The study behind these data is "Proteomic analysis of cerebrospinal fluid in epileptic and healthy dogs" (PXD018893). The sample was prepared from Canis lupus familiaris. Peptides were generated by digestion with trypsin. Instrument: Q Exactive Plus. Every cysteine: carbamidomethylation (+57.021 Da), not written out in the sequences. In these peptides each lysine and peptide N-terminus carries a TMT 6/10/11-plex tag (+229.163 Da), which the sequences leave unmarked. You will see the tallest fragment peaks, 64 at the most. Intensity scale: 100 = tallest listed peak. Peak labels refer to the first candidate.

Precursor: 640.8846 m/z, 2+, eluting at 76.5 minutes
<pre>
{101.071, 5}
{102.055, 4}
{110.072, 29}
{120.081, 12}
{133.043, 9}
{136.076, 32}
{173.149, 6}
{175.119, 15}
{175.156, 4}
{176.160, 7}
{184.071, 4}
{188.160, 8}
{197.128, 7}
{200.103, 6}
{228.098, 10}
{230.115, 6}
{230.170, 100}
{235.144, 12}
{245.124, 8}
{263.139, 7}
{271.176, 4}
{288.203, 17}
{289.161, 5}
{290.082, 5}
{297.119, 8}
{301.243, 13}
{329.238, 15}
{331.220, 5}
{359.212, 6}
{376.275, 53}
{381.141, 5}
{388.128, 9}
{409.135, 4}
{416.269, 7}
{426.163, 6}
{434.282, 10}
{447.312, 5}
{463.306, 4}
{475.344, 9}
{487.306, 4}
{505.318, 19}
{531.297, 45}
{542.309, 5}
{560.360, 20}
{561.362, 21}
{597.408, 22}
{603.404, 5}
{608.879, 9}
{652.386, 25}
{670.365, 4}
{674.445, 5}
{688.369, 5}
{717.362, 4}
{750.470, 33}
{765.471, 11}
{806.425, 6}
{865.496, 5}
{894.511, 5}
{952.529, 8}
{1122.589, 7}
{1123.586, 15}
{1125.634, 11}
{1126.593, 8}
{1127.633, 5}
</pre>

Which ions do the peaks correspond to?
376.28  y1 +K
475.34  y2 +V
603.40  y3 +Q
750.47  y4 +F
865.50  y5 +N[Deamidated]
952.53  y6 +S
329.24  b1 +V
416.27  b2 +S
531.30  b3 +N[Deamidated]
806.43  b5 +FQ
301.24  a1
101.07  immonium Q
120.08  immonium F
230.17  tag ion

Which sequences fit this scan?
VSN[Deamidated]FQVK
Estimated confidence: almost certain